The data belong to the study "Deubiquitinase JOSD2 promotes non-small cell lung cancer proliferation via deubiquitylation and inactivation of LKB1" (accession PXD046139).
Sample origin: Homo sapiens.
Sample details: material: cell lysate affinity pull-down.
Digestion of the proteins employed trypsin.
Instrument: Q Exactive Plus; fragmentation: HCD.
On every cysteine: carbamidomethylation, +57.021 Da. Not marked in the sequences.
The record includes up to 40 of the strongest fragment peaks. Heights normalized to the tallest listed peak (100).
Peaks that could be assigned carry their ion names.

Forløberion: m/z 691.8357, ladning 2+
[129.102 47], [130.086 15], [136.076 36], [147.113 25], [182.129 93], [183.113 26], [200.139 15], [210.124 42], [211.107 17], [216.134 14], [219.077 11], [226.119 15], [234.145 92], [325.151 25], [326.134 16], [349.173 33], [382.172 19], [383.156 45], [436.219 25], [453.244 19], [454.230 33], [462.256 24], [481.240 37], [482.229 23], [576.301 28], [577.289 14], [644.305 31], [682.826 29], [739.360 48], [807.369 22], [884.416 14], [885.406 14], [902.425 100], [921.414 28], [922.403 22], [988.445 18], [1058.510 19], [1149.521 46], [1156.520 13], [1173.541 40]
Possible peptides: unidentified